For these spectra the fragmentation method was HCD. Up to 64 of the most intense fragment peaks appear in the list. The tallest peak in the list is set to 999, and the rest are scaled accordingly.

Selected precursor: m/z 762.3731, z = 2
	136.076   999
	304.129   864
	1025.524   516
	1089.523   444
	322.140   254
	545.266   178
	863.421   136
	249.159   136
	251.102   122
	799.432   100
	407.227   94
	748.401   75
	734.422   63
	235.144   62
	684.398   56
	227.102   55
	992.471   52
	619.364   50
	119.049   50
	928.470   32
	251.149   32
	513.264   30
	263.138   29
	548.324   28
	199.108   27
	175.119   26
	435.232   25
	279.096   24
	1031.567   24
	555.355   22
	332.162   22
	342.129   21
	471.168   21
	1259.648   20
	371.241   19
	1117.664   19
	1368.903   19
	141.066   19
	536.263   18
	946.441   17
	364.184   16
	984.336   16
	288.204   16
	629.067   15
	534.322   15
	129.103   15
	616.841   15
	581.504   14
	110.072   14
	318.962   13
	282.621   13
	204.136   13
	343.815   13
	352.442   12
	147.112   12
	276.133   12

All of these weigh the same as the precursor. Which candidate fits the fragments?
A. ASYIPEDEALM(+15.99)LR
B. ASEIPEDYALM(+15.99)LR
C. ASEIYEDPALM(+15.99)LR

Answer: A
Count the b and y ions that match: 11 for A, 6 for B and 6 for C.

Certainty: confident
Peak assignments:
m/z 136.076: immonium Y
m/z 141.066: b(2)-H2O
m/z 175.119: y(1)
m/z 199.108: int(PE-CO)
m/z 227.102: int(PE)
m/z 251.102: int(SY)
m/z 288.204: y(2)
m/z 304.129: b(3)-H2O
m/z 322.140: b(3)
m/z 332.162: int(ALM(+15.99))
m/z 342.129: int(PED)
m/z 371.241: y(3)-CH4SO
m/z 407.227: a(4)
m/z 435.232: b(4)
m/z 513.264: y(9)-CH4SO^2
m/z 536.263: y(9)-H2O^2
m/z 545.266: y(9)^2
m/z 548.324: y(4)
m/z 619.364: y(5)
m/z 748.401: y(6)
m/z 799.432: y(7)-CH4SO
m/z 863.421: y(7)
m/z 928.470: y(8)-CH4SO
m/z 992.471: y(8)
m/z 1025.524: y(9)-CH4SO
m/z 1089.523: b(10)